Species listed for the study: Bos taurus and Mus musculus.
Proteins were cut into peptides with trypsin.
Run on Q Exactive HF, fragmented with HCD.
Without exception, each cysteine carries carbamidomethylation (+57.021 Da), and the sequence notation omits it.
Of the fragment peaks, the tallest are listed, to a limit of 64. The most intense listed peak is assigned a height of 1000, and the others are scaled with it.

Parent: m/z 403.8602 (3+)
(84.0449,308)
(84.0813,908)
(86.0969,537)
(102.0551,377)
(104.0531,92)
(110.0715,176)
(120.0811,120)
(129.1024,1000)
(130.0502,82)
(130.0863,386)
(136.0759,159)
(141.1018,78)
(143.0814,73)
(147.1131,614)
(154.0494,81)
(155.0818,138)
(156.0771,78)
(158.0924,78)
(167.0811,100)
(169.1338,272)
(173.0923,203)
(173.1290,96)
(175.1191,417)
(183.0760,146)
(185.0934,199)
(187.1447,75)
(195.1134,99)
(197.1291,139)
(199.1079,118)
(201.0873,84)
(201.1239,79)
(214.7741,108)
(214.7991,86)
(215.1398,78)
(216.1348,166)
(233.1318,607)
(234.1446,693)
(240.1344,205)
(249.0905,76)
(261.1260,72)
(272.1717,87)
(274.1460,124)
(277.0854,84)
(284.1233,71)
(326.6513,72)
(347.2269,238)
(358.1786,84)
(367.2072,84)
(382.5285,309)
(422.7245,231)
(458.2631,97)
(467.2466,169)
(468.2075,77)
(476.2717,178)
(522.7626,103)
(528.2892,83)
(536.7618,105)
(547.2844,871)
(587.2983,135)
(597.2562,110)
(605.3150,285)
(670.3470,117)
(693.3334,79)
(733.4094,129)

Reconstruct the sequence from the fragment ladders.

Given a precursor m/z of 403.8602 and a charge of 3+, the neutral mass equals 1208.559 Da.

For the y series, read from the C-terminus and start from water plus a proton (19.018):
y1 147.1131: +128.0953 = K
y2 234.1446: +87.0315 = S
y3 347.2269: +113.0823 = L/I
y4 476.2717: +129.0448 = E
y5 605.3150: +129.0433 = E
y6 733.4094: +128.0944 = K
Remainder from the last y ion to MH+: 476.16 = residues not identified by this step

What the steps support is (476.16 Da)KEELSK; they leave the rest open. Leu and Ile weigh the same, so both are written L.

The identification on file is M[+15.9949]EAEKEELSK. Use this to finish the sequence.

476.16: M[+15.9949]EAE, 476.158 by calculation
Its calculated mass is 1208.559 Da, and the precursor gives 1208.559.

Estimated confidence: near certain, 99%
Matched peaks: 147.1131 = y1; 234.1446 = y2; 347.2269 = y3; 476.2717 = y4; 605.3150 = y5; 733.4094 = y6; 367.2072 = y6^2+; 467.2466 = y8^2+; 277.0854 = b2; 129.1024 = y1-H2O; 130.0863 = y1-NH3; 216.1348 = y2-H2O; 458.2631 = y4-H2O; 587.2983 = y5-H2O; 422.7245 = y7-H2O^2+; 522.7626 = y9-H2O^2+; 284.1233 = b3-CH4SO; 249.0905 = a2; 382.5285 = parent-CH4SO^3+; 84.0449 = imm. E-H2O; 84.0813 = imm. K-NH3; 86.0969 = imm. L/I; 102.0551 = imm. E; 104.0531 = imm. M